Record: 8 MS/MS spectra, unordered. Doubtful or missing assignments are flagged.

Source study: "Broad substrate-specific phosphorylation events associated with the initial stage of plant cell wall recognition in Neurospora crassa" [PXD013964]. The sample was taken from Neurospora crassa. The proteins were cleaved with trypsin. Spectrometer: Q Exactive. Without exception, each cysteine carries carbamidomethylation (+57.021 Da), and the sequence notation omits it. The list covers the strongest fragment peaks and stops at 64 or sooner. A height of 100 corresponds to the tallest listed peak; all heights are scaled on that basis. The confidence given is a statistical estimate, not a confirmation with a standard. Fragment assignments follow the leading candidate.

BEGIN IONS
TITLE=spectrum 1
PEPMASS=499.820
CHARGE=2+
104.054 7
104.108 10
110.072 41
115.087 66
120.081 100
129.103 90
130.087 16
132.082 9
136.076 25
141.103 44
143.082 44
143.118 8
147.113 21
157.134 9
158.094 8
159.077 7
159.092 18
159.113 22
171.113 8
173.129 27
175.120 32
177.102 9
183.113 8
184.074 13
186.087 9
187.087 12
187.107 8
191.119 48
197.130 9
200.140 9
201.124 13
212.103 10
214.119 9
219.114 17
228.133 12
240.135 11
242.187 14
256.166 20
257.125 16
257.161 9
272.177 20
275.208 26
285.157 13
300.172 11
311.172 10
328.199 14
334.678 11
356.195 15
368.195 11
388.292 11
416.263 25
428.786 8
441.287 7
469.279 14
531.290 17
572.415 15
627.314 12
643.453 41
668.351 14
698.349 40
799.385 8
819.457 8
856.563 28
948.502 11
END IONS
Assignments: 147.113 = y1 +K, 275.208 = y2 +K, 388.292 = y3 +L, 572.415 = y5 +AL, 643.453 = y6 +A, 856.563 = y9 +GGV, 428.786 = y9++, 143.082 = b2 +AA, 257.125 = b4 +GG, 356.195 = b5 +V, 129.103 = y1-H2O, 130.087 = y1-NH3, 115.087 = a2, 328.199 = a5, 186.087 = int AGG, 214.119 = int GGV, 228.133 = int GVA, 256.166 = int AAL, 285.157 = int AGGV
Match: AAGGVAALLKK, probability 0.99
Chemical formula: C45H83N13O12 | Neutral mass: 997.625 Da | Residues the ladder does not order: A7-L8

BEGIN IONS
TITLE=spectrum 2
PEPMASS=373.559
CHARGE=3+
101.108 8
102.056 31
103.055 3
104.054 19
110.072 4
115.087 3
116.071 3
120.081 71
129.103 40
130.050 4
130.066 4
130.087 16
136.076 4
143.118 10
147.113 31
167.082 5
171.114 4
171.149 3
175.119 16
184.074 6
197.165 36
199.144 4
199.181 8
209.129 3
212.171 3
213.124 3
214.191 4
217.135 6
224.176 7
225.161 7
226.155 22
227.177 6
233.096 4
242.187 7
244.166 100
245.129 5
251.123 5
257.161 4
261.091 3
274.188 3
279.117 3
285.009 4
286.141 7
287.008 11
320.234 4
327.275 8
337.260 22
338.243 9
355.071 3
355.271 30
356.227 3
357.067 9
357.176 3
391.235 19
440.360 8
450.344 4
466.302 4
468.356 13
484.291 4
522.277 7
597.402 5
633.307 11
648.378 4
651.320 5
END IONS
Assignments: 147.113 = y1 +K, 244.166 = y2 +P, 391.235 = y3 +F, 522.277 = y4 +M, 651.320 = y5 +E, 242.187 = b2 +KL, 355.271 = b3 +L, 468.356 = b4 +I, 597.402 = b5 +E, 129.103 = y1-H2O, 130.087 = y1-NH3, 226.155 = y2-H2O, 633.307 = y5-H2O, 224.176 = b2-H2O, 225.161 = b2-NH3, 337.260 = b3-H2O, 338.243 = b3-NH3, 450.344 = b4-H2O, 101.108 = a1, 214.191 = a2, 327.275 = a3, 440.360 = a4, 199.181 = int LL-CO, 217.135 = int FP-CO, 227.177 = int LL, 233.096 = int EM-CO, 245.129 = int FP, 251.123 = int MF-CO, 261.091 = int EM, 279.117 = int MF, 102.056 = immonium E, 104.054 = immonium M, 120.081 = immonium F
Match: KLLIEMFPK, probability 0.99
Chemical formula: C54H91N11O12S | Neutral mass: 1117.655 Da | Residues the ladder does not order: K1-L2

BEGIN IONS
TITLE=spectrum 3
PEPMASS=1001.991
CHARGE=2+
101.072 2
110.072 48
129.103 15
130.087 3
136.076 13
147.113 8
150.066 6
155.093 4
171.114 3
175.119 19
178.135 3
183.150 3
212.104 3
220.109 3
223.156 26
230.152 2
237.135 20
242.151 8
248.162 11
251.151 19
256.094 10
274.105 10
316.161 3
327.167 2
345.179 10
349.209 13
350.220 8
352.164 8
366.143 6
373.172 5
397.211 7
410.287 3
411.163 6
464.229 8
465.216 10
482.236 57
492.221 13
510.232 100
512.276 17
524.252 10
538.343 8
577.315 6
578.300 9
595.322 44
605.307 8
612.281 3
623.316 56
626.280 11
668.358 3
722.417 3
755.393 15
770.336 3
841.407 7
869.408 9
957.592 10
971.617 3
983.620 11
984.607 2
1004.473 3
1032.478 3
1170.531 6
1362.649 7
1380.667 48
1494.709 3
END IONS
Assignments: 147.113 = y1 +K, 248.162 = y2 +T, 349.209 = y3 +T, 512.276 = y4 +Y, 668.358 = y6 +GV, 755.393 = y7 +S, 1170.531 = y11, 1380.667 = y13 +PL, 274.105 = b3 +GTD, 373.172 = b4 +V, 510.232 = b5 +H, 623.316 = b6 +I, 129.103 = y1-H2O, 130.087 = y1-NH3, 230.152 = y2-H2O, 1362.649 = y13-H2O, 256.094 = b3-H2O, 492.221 = b5-H2O, 605.307 = b6-H2O, 869.408 = b17-H2O++, 345.179 = a4, 482.236 = a5, 595.322 = a6, 171.114 = int LG, 223.156 = int HI-CO, 237.135 = int VH, 251.151 = int HI, 350.220 = int VHI, 352.164 = int DVH, 397.211 = int PLGE, 626.280 = int PLGEND, 110.072 = immonium H, 136.076 = immonium Y
Match: GTDVHIPLGENDSGVYTTK, probability 0.99
Chemical formula: C86H135N23O32 | Neutral mass: 2001.967 Da | Residues the ladder does not order: G1-D3, P7-L8, G9-D12, G14-V15

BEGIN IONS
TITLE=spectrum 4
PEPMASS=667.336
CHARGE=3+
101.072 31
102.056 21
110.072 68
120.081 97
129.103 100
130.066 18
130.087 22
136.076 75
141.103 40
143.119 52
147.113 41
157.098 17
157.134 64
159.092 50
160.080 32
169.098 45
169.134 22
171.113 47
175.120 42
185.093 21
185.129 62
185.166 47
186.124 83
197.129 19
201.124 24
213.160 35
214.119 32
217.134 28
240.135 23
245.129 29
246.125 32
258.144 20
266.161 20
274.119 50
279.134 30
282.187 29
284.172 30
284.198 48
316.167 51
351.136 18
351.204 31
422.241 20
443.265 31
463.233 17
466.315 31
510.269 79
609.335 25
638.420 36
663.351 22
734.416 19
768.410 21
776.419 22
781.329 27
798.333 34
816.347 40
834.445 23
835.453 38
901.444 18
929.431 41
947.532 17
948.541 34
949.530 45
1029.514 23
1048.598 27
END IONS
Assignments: 147.113 = y1 +K, 284.172 = y2 +H, 510.269 = y4 +PE, 609.335 = y5 +V, 816.347 = b7, 929.431 = b8 +L, 129.103 = y1-H2O, 130.087 = y1-NH3, 266.161 = y2-H2O, 798.333 = b7-H2O, 102.056 = immonium E, 110.072 = immonium H, 136.076 = immonium Y
Match: DRNEEATLVSYIVPEHK, probability 0.90
Chemical formula: C87H138N24O30 | Neutral mass: 1998.986 Da | Residues the ladder does not order: D1-T7, V9-I12, P14-E15

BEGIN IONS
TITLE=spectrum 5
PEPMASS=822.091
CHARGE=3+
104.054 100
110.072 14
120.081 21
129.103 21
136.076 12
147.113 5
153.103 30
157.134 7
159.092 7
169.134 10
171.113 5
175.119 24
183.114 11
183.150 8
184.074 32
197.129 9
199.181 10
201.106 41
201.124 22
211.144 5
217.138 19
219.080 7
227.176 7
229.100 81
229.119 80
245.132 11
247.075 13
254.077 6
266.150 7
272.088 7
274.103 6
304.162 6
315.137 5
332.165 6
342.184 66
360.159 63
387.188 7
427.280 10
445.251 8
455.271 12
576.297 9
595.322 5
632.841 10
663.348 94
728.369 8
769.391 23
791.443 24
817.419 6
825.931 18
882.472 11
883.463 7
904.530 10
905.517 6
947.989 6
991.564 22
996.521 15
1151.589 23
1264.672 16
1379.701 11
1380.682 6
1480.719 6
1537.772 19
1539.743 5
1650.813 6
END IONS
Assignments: 175.119 = y1 +R, 304.162 = y2 +E, 663.348 = y5 +PYV, 791.443 = y6 +K, 904.530 = y7 +L, 991.564 = y8 +S, 1151.589 = y9 +C, 576.297 = y9++, 1264.672 = y10 +L, 632.841 = y10++, 1379.701 = y11 +D, 1537.772 = y13 +GT, 769.391 = y13++, 825.931 = y14++ +L, 882.472 = y15++ +L, 947.989 = y16++ +M, 996.521 = y17++ +P, 229.119 = b2 +ID, 360.159 = b3 +M, 817.419 = y14-NH3++, 201.124 = a2, 332.165 = a3, 171.113 = int LG, 183.150 = int LP-CO, 199.181 = int LL-CO, 201.106 = int PM-CO, 211.144 = int LP, 217.138 = int ML-CO, 219.080 = int DM-CO, 227.176 = int LL, 229.100 = int PM, 245.132 = int ML, 247.075 = int DM, 274.103 = int GTD, 342.184 = int MLP, 387.188 = int LGTD, 455.271 = int LPML, 104.054 = immonium M, 136.076 = immonium Y
Match: IDMLPMLLGTDLCSLKPYVER, probability 0.99
Chemical formula: C109H182N26O32S3 | Neutral mass: 2463.251 Da | Residues the ladder does not order: I1-D2, G9-T10, P17-V19

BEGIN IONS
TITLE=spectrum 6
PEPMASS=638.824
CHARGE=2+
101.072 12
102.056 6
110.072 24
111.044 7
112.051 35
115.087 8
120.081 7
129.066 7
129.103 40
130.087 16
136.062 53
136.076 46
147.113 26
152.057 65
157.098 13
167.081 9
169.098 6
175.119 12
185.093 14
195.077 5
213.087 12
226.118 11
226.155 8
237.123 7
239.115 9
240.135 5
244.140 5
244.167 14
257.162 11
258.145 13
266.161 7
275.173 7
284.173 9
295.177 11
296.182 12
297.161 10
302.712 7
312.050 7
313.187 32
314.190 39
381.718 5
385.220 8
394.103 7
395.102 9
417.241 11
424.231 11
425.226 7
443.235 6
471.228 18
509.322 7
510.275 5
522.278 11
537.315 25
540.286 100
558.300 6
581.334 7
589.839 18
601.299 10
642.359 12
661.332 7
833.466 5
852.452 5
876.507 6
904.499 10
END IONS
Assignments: 147.113 = y1 +K, 275.173 = y2 +Q, 417.241 = y4 +AA, 642.359 = y6 +PQ, 244.140 = b2 +RS, 129.103 = y1-H2O, 130.087 = y1-NH3, 257.162 = y2-H2O, 258.145 = y2-NH3, 424.231 = b4-H3PO4, 537.315 = b5-H3PO4, 381.718 = b7-H3PO4++, 833.466 = b8-H3PO4, 904.499 = b9-H3PO4, 589.839 = precursor-H3PO4++, 101.072 = immonium Q
Match: RSPT[Phospho]IPQAAQK, probability 0.85; RS[Phospho]PTIPQAAQK, probability 0.10
Localization is not certain.
Chemical formula: C51H90N17O19P | Neutral mass: 1275.633 Da | Residues the ladder does not order: R1-S2, P3-I5, P6-Q7

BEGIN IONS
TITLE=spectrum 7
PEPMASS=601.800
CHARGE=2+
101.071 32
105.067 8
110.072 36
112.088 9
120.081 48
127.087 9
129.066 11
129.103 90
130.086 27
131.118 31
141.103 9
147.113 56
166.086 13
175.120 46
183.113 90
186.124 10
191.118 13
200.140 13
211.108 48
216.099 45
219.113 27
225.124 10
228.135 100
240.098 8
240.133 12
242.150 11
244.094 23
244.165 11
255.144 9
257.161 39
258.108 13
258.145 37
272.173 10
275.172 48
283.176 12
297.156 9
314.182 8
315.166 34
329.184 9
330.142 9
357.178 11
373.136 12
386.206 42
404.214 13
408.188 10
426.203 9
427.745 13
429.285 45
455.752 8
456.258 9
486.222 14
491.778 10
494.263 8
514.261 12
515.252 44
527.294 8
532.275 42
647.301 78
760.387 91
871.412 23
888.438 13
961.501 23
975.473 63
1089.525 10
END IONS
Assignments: 147.113 = y1 +K, 275.172 = y2 +Q, 404.214 = y3 +E, 532.275 = y4 +Q, 647.301 = y5 +D, 760.387 = y6 +L, 888.438 = y7 +Q, 975.473 = y8 +S, 1089.525 = y9 +N, 228.135 = b2 +LN, 315.166 = b3 +S, 129.103 = y1-H2O, 130.086 = y1-NH3, 257.161 = y2-H2O, 258.145 = y2-NH3, 386.206 = y3-H2O, 514.261 = y4-H2O, 515.252 = y4-NH3, 871.412 = y7-NH3, 211.108 = b2-NH3, 297.156 = b3-H2O, 426.203 = b4-NH3, 200.140 = a2, 216.099 = int SQ, 240.098 = int QE-H2O, 242.150 = int QL, 244.094 = int DQ, 258.108 = int QE, 329.184 = int SQL, 330.142 = int NSQ, 357.178 = int QLD, 373.136 = int DQE, 486.222 = int LDQE, 101.071 = immonium Q
Match: LNSQLDQEQK, probability 0.90
Chemical formula: C49H83N15O20 | Neutral mass: 1201.585 Da | Residues the ladder does not order: none

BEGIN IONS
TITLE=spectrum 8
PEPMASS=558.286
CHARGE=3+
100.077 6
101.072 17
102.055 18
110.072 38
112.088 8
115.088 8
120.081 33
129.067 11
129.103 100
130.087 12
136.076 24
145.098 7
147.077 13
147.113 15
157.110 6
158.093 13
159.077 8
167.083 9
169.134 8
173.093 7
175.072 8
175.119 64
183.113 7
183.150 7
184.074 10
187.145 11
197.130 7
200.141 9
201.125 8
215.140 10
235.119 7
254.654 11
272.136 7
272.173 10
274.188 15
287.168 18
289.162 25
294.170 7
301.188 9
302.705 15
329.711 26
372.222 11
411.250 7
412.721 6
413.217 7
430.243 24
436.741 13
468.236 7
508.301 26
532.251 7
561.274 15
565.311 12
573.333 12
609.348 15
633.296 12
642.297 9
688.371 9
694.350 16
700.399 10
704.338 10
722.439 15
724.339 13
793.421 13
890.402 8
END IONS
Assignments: 175.119 = y1 +R, 565.311 = y4 +NYL, 694.350 = y5 +E, 793.421 = y6 +V, 200.141 = b2 +AK, 287.168 = b3 +S, 157.110 = y1-H2O, 158.093 = y1-NH3, 688.371 = y12-H3PO4++, 183.113 = b2-NH3, 101.072 = immonium Q, 102.055 = immonium E, 112.088 = immonium R-NH3, 136.076 = immonium Y
Match: AKSVGT[Phospho]QKVENYLR, probability 0.50; AKS[Phospho]VGTQKVENYLR, probability 0.40
Localization is not certain.
Neutral mass: 1671.836 Da